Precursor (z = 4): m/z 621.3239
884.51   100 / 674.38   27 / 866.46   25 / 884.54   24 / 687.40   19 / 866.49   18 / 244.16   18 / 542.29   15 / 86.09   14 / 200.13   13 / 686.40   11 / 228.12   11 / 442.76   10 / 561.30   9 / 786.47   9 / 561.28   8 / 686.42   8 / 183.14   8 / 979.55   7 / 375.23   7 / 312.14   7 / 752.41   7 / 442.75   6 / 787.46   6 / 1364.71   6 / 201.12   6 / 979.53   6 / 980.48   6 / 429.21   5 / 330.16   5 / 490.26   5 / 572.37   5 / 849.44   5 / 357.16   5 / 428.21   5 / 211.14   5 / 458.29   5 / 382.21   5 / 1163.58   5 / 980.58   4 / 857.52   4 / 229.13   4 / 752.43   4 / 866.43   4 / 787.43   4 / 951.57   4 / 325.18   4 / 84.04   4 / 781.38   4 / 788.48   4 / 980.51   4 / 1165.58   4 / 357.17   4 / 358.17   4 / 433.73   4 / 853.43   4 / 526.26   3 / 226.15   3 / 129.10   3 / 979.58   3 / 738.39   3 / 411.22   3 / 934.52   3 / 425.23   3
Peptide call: VQLAWPGNIMQHVNRYWKNK
Match confidence: possible, 60%
Not ruled out: anything else, possible, 40%
Measured neutral mass: 2481.266 Da
What each peak is: 738.39 is y5; 752.41 is b7; 849.44 is b8-NH3; 866.46 is b8; 979.53 is b9

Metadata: Sampled organism(s): Homo sapiens. Protease for the digest: trypsin. The spectra were recorded on TripleTOF 5600.